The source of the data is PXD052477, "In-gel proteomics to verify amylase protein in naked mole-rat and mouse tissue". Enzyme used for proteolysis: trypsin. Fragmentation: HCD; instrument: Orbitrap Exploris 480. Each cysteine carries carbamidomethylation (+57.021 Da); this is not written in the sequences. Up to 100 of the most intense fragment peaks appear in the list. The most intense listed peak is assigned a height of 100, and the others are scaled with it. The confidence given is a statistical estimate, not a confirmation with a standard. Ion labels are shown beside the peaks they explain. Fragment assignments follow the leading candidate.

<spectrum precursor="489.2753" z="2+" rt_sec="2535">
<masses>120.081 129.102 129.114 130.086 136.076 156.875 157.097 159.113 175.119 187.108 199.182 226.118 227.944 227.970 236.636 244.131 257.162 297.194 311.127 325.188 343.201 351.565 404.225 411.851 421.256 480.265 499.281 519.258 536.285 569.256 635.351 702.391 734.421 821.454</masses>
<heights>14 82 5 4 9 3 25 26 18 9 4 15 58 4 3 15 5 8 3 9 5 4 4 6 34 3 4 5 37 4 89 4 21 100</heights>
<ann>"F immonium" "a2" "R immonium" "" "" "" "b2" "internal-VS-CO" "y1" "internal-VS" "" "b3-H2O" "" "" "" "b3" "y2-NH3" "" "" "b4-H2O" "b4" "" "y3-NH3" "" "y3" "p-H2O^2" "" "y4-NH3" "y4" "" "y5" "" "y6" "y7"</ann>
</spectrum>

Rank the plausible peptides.
* GVSVVDFVR (prob. 99%)

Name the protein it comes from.
Elongation factor Ts, mitochondrial (TSFM, G5BEB3, Heterocephalus glaber), residues 304 to 312.

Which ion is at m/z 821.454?
At m/z 821.454 the ion is y7, which denotes the last 7 residues (SVVDFVR), charge 1+.

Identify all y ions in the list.
y1, y3, y4, y5, y6 and y7.